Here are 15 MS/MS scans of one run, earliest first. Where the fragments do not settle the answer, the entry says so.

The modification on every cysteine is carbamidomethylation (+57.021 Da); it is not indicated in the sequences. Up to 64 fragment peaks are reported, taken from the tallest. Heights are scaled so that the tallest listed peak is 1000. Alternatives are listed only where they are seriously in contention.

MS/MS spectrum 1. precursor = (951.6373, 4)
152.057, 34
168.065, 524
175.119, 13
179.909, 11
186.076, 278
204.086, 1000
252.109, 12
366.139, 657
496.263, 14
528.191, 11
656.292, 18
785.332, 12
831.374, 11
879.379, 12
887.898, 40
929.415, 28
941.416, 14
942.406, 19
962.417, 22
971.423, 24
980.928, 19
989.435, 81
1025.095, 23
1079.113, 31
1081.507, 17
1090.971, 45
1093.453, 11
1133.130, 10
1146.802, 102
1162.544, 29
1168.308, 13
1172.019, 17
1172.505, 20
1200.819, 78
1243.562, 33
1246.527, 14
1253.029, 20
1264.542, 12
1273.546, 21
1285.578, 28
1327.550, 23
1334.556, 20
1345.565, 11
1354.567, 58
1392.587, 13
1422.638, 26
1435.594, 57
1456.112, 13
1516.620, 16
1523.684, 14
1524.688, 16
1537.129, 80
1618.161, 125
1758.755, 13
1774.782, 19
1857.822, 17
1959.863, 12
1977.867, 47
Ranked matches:
1. N[+2028.7404]HTHGACLVECPSHR 90%
Peak identities: HexNAc-2H2O at 168.065; y1 at 175.119; HexNAc-H2O at 186.076; HexNAc at 204.086; b2 at 252.109; HexHexNAc at 366.139; y4 at 496.263; Hex2HexNAc at 528.191; y5 at 656.292; y6 at 785.332; Y0++ at 887.898; Y1++ at 989.435; Y2++ at 1090.971; Y4++ at 1253.029; y11 at 1285.578; y12 at 1422.638; y13 at 1523.684; y13 isotope at 1524.688; Y0 at 1774.782; Y1 at 1977.867

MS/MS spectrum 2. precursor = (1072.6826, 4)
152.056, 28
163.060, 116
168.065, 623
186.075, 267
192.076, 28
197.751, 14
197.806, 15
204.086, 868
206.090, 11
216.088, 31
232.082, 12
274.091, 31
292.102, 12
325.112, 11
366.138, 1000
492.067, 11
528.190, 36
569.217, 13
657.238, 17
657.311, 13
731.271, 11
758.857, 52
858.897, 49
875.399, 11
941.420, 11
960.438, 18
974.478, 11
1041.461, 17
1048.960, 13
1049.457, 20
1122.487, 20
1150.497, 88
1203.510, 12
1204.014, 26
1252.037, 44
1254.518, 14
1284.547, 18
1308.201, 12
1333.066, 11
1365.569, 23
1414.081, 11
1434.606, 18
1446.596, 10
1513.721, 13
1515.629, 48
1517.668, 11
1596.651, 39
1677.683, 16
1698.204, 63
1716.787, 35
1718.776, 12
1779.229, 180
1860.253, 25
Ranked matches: unassigned

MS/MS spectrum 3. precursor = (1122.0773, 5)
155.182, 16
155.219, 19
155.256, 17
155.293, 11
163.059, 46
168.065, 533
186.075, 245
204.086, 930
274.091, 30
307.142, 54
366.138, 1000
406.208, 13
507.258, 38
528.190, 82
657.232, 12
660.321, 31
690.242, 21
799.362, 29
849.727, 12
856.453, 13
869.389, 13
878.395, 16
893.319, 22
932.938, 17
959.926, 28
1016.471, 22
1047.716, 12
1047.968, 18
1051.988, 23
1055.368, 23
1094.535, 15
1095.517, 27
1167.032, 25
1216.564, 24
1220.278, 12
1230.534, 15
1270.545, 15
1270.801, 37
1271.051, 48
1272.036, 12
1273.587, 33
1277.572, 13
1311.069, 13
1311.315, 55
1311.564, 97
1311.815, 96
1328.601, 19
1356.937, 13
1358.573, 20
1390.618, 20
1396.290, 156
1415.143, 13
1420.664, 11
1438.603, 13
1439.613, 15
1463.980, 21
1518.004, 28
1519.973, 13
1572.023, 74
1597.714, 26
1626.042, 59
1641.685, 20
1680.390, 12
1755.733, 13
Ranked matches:
1. RCSQKPVTHCVEDGTYLATEVNPADTCCNITVCK, glycosylated (about 1623 Da of glycan, composition uncertain) 90%
Peak identities: HexNAc-2H2O at 168.065; HexNAc-H2O at 186.075; HexNAc at 204.086; y2 at 307.142; HexHexNAc at 366.138; y3 at 406.208; y4 at 507.258; Hex2HexNAc at 528.190; b5 at 660.321; b13++ at 799.362; b15-H2O++ at 869.389; b15++ at 878.395; b16++ at 959.926; b17++ at 1016.471; b18++ at 1051.988; b20++ at 1167.032; b21++ at 1216.564; b22++ at 1273.587; Y0+++ at 1328.601; Y1+++ at 1396.290; b25++ at 1415.143; y12 at 1438.603; y12 isotope at 1439.613; Y2+++ at 1463.980; Y3+++ at 1518.004; Y4+++ at 1572.023; b13 at 1597.714; Y5+++ at 1626.042

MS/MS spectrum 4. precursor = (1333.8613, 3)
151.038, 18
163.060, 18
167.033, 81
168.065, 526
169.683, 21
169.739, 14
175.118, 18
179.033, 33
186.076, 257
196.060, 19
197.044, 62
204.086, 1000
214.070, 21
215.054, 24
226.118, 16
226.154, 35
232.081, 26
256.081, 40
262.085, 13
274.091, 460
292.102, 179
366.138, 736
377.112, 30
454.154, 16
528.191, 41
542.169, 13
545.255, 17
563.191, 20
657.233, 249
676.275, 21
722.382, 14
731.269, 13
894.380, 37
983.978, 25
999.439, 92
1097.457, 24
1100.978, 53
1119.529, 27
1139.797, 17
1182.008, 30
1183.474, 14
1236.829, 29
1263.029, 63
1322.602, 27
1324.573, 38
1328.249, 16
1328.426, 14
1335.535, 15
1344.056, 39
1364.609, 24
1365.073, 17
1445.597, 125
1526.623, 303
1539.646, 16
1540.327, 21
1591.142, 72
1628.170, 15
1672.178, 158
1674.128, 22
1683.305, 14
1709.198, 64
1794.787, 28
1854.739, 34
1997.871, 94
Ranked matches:
1. TCDWLPKPN[+2204.7724]MSASCK 90%
Peak identities: HexNAc-2H2O at 168.065; HexNAc-H2O at 186.076; HexNAc at 204.086; internal-PK at 226.154; b2 at 262.085; NeuAc-H2O at 274.091; NeuAc at 292.102; HexHexNAc at 366.138; b3 at 377.112; Hex2HexNAc at 528.191; b4 at 563.191; HexHexNAcNeuAc at 657.233; b5 at 676.275; y8 at 894.380; Y1++ at 999.439; Y2++ at 1100.978; y10 at 1119.529; Y3++ at 1182.008; Y4++ at 1263.029; Y5++ at 1344.056; Y0 at 1794.787; Y1 at 1997.871

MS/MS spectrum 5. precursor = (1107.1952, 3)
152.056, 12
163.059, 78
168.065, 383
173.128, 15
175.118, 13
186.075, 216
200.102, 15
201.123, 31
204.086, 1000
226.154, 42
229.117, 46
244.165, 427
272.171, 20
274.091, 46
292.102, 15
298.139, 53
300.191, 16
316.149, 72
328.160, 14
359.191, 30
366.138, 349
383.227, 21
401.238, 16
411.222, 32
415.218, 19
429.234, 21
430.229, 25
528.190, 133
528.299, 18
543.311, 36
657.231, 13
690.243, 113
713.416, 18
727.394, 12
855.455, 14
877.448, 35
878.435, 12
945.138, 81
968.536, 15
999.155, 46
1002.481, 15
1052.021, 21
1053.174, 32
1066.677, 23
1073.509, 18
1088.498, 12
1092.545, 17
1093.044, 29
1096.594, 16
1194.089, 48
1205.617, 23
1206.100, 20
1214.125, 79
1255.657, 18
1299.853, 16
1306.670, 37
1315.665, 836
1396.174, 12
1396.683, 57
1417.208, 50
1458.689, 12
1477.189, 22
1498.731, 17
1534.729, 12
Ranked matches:
1. LDSLVAQQLQSKNECGILADPK, glycosylated (about 892 Da of glycan, composition uncertain) 90%
Peak identities: HexNAc-2H2O at 168.065; HexNAc-H2O at 186.075; internal-AQ at 200.102; a2 at 201.123; HexNAc at 204.086; y2-H2O at 226.154; b2 at 229.117; y2 at 244.165; b3-H2O at 298.139; internal-SLV at 300.191; b3 at 316.149; internal-AQQ at 328.160; y3 at 359.191; HexHexNAc at 366.138; a4 at 401.238; b4-H2O at 411.222; internal-DSLV at 415.218; b4 at 429.234; y4 at 430.229; Hex2HexNAc at 528.190; b5 at 528.299; y5 at 543.311; y7 at 713.416; b7 at 727.394; b8 at 855.455; Y1+++ at 877.448; Y2+++ at 945.138; b9 at 968.536; Y3+++ at 999.155; y9 at 1002.481; Y4+++ at 1053.174; b20++ at 1092.545; b20++ isotope at 1093.044; b10 at 1096.594; Y0++ at 1214.125; Y1++ at 1315.665; Y2++ at 1417.208

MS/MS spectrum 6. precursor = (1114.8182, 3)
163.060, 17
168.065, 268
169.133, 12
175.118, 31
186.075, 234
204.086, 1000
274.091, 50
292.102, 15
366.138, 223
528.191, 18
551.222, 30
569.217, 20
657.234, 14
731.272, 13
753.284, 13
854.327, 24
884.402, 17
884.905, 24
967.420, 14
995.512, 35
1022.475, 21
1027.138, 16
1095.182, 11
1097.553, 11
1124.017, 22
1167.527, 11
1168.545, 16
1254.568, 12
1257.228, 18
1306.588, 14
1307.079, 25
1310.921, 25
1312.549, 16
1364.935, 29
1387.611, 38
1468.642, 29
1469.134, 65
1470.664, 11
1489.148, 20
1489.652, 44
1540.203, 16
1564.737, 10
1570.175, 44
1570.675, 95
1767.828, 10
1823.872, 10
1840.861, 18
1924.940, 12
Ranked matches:
1. YLPVNSSLLTSDCSER carrying about 1502 Da of N-glycan of unsettled composition 90%
Peak identities: HexNAc-2H2O at 168.065; y1 at 175.118; HexNAc-H2O at 186.075; HexNAc at 204.086; HexHexNAc at 366.138; Hex2HexNAc at 528.191; y4 at 551.222; y6 at 753.284; y7 at 854.327; y8 at 967.420; Y1++ at 1022.475; Y2++ at 1124.017; y10 at 1167.527; y11 at 1254.568; y14 at 1564.737; Y0 at 1840.861

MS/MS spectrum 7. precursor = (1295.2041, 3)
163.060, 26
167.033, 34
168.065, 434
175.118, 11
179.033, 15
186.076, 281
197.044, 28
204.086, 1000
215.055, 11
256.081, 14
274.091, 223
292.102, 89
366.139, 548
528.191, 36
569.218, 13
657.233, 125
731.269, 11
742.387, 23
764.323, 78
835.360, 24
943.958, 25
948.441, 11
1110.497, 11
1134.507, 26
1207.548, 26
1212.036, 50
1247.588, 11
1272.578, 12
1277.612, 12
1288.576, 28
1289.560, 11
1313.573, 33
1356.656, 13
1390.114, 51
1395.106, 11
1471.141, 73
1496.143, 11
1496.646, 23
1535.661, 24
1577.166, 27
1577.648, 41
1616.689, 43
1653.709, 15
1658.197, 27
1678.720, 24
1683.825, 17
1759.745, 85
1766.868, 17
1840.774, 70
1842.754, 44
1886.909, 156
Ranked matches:
1. GDHNDSYALLGELAPCGSTDK with an N-glycan of about 1664 Da, composition not settled 90%
Peak identities: HexNAc-2H2O at 168.065; HexNAc-H2O at 186.076; HexNAc at 204.086; b3-H2O at 292.102; HexHexNAc at 366.139; Hex2HexNAc at 528.191; y7 at 764.323; y8 at 835.360; y9 at 948.441; Y0++ at 1110.497; y11 at 1134.507; Y1++ at 1212.036; y12 at 1247.588; Y2++ at 1313.573; b18-NH3 at 1840.774

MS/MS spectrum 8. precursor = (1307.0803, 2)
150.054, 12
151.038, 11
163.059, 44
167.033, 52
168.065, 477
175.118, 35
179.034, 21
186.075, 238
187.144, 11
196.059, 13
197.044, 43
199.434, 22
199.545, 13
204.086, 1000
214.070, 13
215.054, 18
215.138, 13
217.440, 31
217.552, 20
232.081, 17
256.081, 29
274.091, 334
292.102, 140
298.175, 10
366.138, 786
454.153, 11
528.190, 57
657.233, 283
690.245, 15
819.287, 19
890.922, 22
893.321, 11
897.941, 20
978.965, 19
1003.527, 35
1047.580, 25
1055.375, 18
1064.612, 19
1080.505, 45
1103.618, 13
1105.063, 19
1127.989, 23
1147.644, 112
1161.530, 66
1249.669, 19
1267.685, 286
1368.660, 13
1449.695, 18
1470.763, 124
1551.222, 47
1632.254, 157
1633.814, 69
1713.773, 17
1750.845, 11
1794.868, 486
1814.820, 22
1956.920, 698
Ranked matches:
1. TLTLFN[+1548.5448]VTR 90%
Peak identities: HexNAc-2H2O at 168.065; y1 at 175.118; HexNAc-H2O at 186.075; a2 at 187.144; HexNAc at 204.086; b2 at 215.138; NeuAc-H2O at 274.091; NeuAc at 292.102; b3-H2O at 298.175; HexHexNAc at 366.138; Hex2HexNAc at 528.190; HexHexNAcNeuAc at 657.233; Y4++ at 897.941; Y5++ at 978.965; Y0 at 1064.612; Y1 at 1267.685; Y2 at 1470.763; Y4 at 1794.868; Y5 at 1956.920

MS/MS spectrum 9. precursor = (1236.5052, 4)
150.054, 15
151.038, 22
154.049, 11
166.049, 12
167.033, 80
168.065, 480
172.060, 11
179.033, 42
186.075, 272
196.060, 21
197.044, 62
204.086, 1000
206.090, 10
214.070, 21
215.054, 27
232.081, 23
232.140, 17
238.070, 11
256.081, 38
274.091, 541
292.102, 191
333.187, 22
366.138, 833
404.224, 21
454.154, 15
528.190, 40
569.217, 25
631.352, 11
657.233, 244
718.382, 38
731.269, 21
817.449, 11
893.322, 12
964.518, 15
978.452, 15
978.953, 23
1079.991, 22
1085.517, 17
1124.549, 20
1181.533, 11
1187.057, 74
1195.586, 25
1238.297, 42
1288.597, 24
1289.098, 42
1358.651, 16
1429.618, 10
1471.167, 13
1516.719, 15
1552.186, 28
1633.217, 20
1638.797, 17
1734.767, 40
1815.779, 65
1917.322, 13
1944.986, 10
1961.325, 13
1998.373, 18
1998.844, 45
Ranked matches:
1. ITPNNN[+2772.9840]GTYACFVSNLATGR 90%
Peak identities: HexNAc-2H2O at 168.065; HexNAc-H2O at 186.075; HexNAc at 204.086; y2 at 232.140; NeuAc-H2O at 274.091; NeuAc at 292.102; y3 at 333.187; HexHexNAc at 366.138; y4 at 404.224; Hex2HexNAc at 528.190; y6 at 631.352; HexHexNAcNeuAc at 657.233; y7 at 718.382; y8 at 817.449; y9 at 964.518; y18++ at 978.452; y18++ isotope at 978.953; Y0++ at 1085.517; y10 at 1124.549; Y1++ at 1187.057; y11 at 1195.586; Y2++ at 1288.597; Y2++ isotope at 1289.098; y12 at 1358.651; y14 at 1516.719

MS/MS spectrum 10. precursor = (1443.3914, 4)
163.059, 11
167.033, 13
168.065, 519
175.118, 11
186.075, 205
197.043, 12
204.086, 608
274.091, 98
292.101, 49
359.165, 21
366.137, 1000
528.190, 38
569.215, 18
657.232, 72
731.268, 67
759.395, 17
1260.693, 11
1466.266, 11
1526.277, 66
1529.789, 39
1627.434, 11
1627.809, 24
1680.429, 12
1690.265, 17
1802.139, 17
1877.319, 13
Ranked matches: not identified

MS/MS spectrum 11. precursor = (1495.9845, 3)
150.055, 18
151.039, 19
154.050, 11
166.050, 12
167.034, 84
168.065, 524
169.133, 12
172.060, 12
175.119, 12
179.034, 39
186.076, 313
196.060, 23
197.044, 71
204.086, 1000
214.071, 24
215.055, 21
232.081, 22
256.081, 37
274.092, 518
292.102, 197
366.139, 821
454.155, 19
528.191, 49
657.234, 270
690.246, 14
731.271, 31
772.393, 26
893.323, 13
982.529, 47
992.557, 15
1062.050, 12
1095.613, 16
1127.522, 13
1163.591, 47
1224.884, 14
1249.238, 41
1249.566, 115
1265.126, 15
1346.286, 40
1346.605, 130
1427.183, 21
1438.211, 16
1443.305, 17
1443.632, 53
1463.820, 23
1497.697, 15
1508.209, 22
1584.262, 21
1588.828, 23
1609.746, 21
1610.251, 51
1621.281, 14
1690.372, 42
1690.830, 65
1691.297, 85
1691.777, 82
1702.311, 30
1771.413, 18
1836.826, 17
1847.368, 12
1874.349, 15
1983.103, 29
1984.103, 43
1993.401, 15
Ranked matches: no confident match

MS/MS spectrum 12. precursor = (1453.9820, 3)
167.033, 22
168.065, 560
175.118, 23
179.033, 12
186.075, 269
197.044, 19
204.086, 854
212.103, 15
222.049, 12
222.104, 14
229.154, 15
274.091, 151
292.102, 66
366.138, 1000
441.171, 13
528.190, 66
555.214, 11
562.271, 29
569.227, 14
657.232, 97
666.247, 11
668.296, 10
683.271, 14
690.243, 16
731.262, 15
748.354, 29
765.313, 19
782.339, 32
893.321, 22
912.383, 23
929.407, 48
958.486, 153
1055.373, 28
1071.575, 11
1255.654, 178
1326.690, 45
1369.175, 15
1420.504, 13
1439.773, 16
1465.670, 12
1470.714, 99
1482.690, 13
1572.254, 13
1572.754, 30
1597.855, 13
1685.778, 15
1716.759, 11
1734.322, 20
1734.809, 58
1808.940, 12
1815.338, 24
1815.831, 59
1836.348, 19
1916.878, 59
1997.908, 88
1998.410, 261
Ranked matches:
1. NPNNDQVFPNGTLAPSIPIWGGSWR with an N-glycan of about 1623 Da, composition not settled 90%
Peak identities: HexNAc-2H2O at 168.065; y1 at 175.118; HexNAc-H2O at 186.075; HexNAc at 204.086; b2 at 212.103; HexHexNAc at 366.138; internal-PNND at 441.171; Hex2HexNAc at 528.190; b5 at 555.214; y5 at 562.271; internal-PNNDQ at 569.227; b6-NH3 at 666.247; internal-PNNDQV at 668.296; b6 at 683.271; y6 at 748.354; b7-NH3 at 765.313; b7 at 782.339; b8-NH3 at 912.383; b8 at 929.407; y8 at 958.486; y9 at 1071.575; y11 at 1255.654; y12 at 1326.690; Y0++ at 1369.175; y13 at 1439.773; b14-NH3 at 1465.670; Y1++ at 1470.714; b14 at 1482.690; Y2++ at 1572.254; Y2++ isotope at 1572.754; y15 at 1597.855; y17 at 1808.940; Y5++ at 1815.338; Y5++ isotope at 1815.831

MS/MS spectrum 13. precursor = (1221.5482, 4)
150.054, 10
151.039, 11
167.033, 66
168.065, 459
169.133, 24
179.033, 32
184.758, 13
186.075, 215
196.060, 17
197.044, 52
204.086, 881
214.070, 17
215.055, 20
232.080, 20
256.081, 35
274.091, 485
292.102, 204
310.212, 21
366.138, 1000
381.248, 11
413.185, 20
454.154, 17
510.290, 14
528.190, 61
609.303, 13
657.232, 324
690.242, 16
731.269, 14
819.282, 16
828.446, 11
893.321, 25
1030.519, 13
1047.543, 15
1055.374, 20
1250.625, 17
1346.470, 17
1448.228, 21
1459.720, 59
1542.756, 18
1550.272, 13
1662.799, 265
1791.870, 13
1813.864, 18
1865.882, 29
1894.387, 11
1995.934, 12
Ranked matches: not identified

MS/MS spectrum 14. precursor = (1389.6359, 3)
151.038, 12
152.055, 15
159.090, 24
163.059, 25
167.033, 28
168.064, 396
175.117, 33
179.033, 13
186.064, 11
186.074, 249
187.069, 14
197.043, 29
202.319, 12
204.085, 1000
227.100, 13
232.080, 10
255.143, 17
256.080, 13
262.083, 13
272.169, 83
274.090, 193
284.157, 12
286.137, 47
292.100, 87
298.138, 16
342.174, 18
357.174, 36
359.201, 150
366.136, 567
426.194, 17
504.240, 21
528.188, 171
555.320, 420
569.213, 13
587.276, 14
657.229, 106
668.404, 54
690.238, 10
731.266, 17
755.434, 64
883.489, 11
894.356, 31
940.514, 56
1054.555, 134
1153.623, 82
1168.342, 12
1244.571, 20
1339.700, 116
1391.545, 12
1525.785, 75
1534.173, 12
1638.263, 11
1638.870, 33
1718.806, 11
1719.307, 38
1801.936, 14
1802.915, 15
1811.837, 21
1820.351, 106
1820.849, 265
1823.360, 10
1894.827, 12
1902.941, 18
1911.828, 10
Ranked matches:
1. DAVAFTCEPEAQNTTYLWWVNGQSLPVSPR plus an N-glycan near 730 Da; its composition is open 90%
Peak identities: immonium W at 159.090; HexNAc-2H2O at 168.064; y1 at 175.117; HexNAc-H2O at 186.074; b2 at 187.069; HexNAc at 204.085; internal-EP at 227.100; y2-NH3 at 255.143; internal-TC at 262.083; y2 at 272.169; internal-PVS at 284.157; b3 at 286.137; internal-PEA at 298.138; y3-NH3 at 342.174; b4 at 357.174; y3 at 359.201; HexHexNAc at 366.136; internal-PEAQ at 426.194; b5 at 504.240; Hex2HexNAc at 528.188; y5 at 555.320; b6-H2O at 587.276; y6 at 668.404; y7 at 755.434; y8 at 883.489; b8 at 894.356; y9 at 940.514; y10 at 1054.555; y11 at 1153.623; y12 at 1339.700; y13 at 1525.785; y14 at 1638.870; Y0++ at 1718.806; Y0++ isotope at 1719.307; y15 at 1801.936; Y1++ at 1820.351; Y1++ isotope at 1820.849; b17 at 1911.828

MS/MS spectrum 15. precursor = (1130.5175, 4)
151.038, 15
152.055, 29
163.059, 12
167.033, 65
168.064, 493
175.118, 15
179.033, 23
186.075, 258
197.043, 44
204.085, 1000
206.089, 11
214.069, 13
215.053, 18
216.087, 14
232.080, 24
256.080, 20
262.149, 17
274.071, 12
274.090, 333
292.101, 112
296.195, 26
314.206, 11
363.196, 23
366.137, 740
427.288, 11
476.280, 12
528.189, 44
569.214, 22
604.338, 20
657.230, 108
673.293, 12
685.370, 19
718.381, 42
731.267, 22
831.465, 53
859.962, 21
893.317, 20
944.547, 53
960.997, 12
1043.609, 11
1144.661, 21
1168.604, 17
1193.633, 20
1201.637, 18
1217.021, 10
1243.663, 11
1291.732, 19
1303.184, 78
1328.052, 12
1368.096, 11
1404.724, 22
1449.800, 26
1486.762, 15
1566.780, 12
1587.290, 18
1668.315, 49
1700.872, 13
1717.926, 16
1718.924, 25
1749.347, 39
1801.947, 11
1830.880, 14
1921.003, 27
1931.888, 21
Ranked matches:
1. LSLLEEPGN[+2116.7564]GTFTVILNQLTSR 90%
Peak identities: HexNAc-2H2O at 168.064; y1 at 175.118; HexNAc-H2O at 186.075; HexNAc at 204.085; y2 at 262.149; NeuAc-H2O at 274.090; NeuAc at 292.101; b3-H2O at 296.195; b3 at 314.206; y3 at 363.196; HexHexNAc at 366.137; b4 at 427.288; y4 at 476.280; Hex2HexNAc at 528.189; y5 at 604.338; HexHexNAcNeuAc at 657.230; b6 at 685.370; y6 at 718.381; y7 at 831.465; y8 at 944.547; y9 at 1043.609; y10 at 1144.661; Y0++ at 1201.637; y11 at 1291.732; Y1++ at 1303.184; Y2++ at 1404.724; y13 at 1449.800; Y4++ at 1566.780; y16-NH3 at 1700.872; y16 at 1717.926; y16 isotope at 1718.924

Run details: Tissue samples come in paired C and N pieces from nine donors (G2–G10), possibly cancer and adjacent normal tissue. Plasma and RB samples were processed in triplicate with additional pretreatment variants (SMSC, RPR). Enzyme used for proteolysis: trypsin. Fragmentation used: HCD.